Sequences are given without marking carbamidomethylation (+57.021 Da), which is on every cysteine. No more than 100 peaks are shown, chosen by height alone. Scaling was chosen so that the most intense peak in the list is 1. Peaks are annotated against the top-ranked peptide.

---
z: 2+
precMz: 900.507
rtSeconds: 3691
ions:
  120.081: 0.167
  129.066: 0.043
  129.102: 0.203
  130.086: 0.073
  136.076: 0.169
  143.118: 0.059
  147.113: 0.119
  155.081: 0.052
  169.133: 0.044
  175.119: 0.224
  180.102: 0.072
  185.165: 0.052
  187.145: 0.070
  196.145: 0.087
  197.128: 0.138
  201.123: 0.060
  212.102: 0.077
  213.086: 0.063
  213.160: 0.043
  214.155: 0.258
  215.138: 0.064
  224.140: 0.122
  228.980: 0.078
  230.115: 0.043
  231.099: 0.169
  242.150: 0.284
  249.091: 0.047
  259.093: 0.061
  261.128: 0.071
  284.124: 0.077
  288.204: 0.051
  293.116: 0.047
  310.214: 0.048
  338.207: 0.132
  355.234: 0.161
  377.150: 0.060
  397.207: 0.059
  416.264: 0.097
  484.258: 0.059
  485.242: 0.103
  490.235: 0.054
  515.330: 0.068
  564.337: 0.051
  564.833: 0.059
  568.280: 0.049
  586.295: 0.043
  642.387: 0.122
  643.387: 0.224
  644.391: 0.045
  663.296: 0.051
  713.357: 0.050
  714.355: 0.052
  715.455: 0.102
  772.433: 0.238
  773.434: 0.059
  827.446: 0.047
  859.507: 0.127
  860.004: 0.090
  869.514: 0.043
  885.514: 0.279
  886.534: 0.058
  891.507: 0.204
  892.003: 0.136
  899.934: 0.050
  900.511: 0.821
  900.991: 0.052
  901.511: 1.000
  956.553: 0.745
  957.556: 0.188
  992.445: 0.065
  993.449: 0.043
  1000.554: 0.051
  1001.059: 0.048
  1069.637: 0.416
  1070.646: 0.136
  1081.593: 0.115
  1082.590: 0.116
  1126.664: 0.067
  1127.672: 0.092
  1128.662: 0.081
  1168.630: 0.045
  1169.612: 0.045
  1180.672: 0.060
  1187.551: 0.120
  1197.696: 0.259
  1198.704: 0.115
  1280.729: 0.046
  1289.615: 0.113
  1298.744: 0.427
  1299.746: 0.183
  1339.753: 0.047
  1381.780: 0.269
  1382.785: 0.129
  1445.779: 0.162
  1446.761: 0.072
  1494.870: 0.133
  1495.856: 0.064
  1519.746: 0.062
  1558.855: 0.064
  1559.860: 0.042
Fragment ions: 900.511: precursor++, 956.553: y8+, 1298.744: y11+, 1069.637: y9+, 242.150: b2+, 885.514: y7+, 1381.780: y12-CH4SO+, 1197.696: y10+, 214.155: a2+, 772.433: y6+, 175.119: y1+, 643.387: y5+, 891.507: precursor-H2O++, 957.556: y8+ 13C, 1299.746: y11+ 13C, 1445.779: y12+, 355.234: b3+, 1070.646: y9+ 13C, 892.003: precursor-H2O++ 13C, 1494.870: y13-CH4SO+, 338.207: b3-NH3+, 1382.785: y12-CH4SO+ 13C, 224.140: b2-H2O+, 1198.704: y10+ 13C, 485.242: b4-NH3+, 416.264: y3+, 212.102: internal-TQ-H2O, 261.128: internal-IM(ox), 515.330: y4+, 1558.855: y13+, 377.150: internal-M(ox)TQ, 1180.672: y10-NH3+, 484.258: b4-H2O+, 773.434: y6+ 13C, 490.235: internal-IM(ox)TQ, 714.355: b6-NH3+, 288.204: y2+, 249.091: internal-M(ox)T, 1280.729: y11-H2O+, 644.391: y5+ 13C, 586.295: b5-NH3+, 230.115: internal-TQ, 1559.860: y13+ 13C
Candidate sequences:
  QLIM(ox)TQIALEQVQLR [99%]
Modified residues: oxidation on M4
Formula: C78H138N22O24S
Theoretical neutral mass: 1798.9975 Da
Matched intensity: 58%
Backbone bonds with an ion: 13 of 14
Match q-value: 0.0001
Observed mass: 1798.999 Da

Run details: Recorded for this sample: organism: Metallosphaera javensis; material: whole cells; treatment: none (host monoculture). Digestion of the proteins employed trypsin. Spectra were acquired by HCD fragmentation; the instrument was Orbitrap Exploris 480.